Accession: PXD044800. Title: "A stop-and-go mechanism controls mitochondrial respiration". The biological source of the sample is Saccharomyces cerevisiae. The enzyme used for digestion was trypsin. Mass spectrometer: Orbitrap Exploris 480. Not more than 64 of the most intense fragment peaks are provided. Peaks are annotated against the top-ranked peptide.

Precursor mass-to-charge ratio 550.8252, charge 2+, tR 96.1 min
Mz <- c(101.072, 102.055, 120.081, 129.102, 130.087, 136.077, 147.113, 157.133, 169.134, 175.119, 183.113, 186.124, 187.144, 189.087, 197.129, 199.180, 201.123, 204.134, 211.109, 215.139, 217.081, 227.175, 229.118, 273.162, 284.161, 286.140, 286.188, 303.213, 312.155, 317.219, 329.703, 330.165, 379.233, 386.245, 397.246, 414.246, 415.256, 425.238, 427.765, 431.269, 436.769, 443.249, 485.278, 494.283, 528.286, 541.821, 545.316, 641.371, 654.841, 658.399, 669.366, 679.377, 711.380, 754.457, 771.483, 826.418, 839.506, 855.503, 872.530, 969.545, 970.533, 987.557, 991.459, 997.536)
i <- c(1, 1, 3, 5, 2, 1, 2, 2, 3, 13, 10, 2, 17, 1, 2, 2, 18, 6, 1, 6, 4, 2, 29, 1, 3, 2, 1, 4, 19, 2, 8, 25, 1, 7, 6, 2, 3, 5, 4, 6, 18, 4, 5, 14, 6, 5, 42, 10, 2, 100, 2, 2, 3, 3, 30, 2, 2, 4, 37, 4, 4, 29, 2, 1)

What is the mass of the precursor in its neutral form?
1099.636 Da, from (m/z − 1.00728) × 2.

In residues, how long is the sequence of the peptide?
Its length is 9 residues.

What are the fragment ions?
175.12 y1 | 303.21 y2 | 431.27 y3 | 545.32 y4 | 273.16 y4 2+ | 658.40 y5 | 329.70 y5 2+ | 771.48 y6 | 386.25 y6 2+ | 872.53 y7 | 436.77 y7 2+ | 987.56 y8 | 494.28 y8 2+ | 229.12 b2 | 330.17 b3 | 443.25 b4 | 286.19 y2-NH3 | 414.25 y3-NH3 | 528.29 y4-NH3 | 641.37 y5-NH3 | 754.46 y6-NH3 | 855.50 y7-NH3 | 427.77 y7-H2O 2+ | 969.55 y8-H2O | 970.53 y8-NH3 | 485.28 y8-H2O 2+ | 211.11 b2-H2O | 312.16 b3-H2O | 425.24 b4-H2O | 201.12 a2 | 415.26 a4 | 541.82 precursor-H2O 2+ | 187.14 TI-CO internal | 189.09 DT-CO internal | 197.13 TI-H2O internal | 199.18 IL-CO internal | 215.14 TI internal | 217.08 DT internal | 227.18 IL internal | 101.07 imm Q

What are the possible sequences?
LDTILNQKR (99%)

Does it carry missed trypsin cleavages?
1 missed: after K8.

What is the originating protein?
ATP synthase subunit alpha, mitochondrial (ATP1, P07251), residues 217 to 225.